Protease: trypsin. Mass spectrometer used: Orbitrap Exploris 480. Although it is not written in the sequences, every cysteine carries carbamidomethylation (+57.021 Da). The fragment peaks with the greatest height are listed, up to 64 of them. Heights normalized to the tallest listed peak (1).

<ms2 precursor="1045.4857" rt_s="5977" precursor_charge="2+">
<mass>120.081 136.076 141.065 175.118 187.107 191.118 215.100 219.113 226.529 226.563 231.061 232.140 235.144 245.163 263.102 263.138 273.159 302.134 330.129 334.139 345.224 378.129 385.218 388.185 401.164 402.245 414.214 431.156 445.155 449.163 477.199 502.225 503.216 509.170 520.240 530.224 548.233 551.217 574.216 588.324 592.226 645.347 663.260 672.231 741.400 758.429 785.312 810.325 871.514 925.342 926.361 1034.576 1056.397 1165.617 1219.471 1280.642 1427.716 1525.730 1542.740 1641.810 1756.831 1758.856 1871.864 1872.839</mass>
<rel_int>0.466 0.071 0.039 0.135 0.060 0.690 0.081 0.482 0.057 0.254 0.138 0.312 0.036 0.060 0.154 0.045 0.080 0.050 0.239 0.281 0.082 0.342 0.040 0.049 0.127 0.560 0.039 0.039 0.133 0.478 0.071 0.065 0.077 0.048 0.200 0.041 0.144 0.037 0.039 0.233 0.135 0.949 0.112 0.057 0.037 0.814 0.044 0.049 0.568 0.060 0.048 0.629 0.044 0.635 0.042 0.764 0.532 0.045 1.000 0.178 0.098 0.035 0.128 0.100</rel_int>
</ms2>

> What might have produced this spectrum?
AFDDVDFDMYILGWGIGR
Confidence: 99%
Runners-up: none in contention

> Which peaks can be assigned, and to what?
1542.740 y13, 645.347 y6, 758.429 y7, 1280.642 y11, 191.118 a2, 1165.617 y10, 1034.576 y9, 871.514 y8, 402.245 y4, 1427.716 y12, 219.113 b2, 449.163 b4, 120.081 immonium F, 378.129 int. FDD, 232.140 y2, 334.139 b3, 330.129 int. DDV, 588.324 y5, 520.240 a5, 1641.810 y14, 263.102 int. FD, 548.233 b5, 231.061 int. DD, 175.118 y1, 445.155 int. DDVD, 1871.864 y16, 663.260 b6, 1756.831 y15, 345.224 y3, 215.100 int. DV, 136.076 immonium Y, 477.199 int. FDDV, 187.107 int. DV-28, 810.325 b7, 509.170 int. DFDM, 1056.397 b9, 530.224 b5-18, 385.218 y4-17, 414.214 int. LGWG, 431.156 b4-18, 741.400 y7-17

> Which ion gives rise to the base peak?
The annotation at m/z 1542.740 is y13, which stands for the last 13 residues (DFDMYILGWGIGR), charge 1+.